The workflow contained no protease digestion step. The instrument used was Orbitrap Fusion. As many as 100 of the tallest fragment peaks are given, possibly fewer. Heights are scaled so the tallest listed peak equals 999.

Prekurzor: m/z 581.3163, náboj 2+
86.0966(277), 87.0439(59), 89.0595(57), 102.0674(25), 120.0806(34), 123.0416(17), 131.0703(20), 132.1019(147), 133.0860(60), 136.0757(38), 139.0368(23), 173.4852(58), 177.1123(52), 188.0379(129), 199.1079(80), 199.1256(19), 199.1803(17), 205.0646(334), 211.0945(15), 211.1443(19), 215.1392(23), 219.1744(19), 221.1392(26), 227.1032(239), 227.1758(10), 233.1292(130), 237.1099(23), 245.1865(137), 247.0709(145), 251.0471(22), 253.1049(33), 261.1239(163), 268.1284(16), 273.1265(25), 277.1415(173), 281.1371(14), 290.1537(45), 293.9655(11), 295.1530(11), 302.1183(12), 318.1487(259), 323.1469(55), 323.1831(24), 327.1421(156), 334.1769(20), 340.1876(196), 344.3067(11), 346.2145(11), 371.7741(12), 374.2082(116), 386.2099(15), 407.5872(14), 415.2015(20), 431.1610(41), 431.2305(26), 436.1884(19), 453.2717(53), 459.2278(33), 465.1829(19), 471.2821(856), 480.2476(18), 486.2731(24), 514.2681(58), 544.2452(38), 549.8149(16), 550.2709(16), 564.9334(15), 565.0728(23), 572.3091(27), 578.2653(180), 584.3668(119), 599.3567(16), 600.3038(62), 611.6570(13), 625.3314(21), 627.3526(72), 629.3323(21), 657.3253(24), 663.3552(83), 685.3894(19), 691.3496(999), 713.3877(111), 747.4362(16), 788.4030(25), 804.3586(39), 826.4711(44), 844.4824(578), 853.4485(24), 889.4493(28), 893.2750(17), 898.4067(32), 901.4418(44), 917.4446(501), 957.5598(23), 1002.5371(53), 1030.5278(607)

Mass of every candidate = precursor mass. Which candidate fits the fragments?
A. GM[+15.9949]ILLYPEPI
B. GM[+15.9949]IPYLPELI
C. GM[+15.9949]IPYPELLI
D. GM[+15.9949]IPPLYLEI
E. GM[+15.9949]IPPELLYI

B.

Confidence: 99%
Assigned peaks: 86.10 -> imm L/I, 132.10 -> y1+, 136.08 -> imm Y, 199.11 -> int. PE-CO, 205.06 -> b2+, 211.14 -> int. IP, 227.10 -> int. PE, 227.18 -> y2-H2O+, 233.13 -> int. PY-CO, 245.19 -> y2+, 261.12 -> int. PY, 290.15 -> a3+, 318.15 -> b3+, 340.19 -> int. LPE, 374.21 -> int. IPY, 415.20 -> b4+, 453.27 -> y4-H2O+, 471.28 -> y4+, 514.27 -> b5-CH4SO+, 550.27 -> a5+, 572.31 -> prec-H2O++, 578.27 -> b5+, 584.37 -> y5+, 600.30 -> int. PYLPE, 627.35 -> b6-CH4SO+, 663.36 -> a6+, 691.35 -> b6+, 713.39 -> int. PYLPEL, 747.44 -> y6+, 788.40 -> b7+, 826.47 -> y7-H2O+, 844.48 -> y7+, 853.45 -> b8-CH4SO+, 889.45 -> a8+, 917.44 -> b8+, 957.56 -> y8+, 1002.54 -> a9+, 1030.53 -> b9+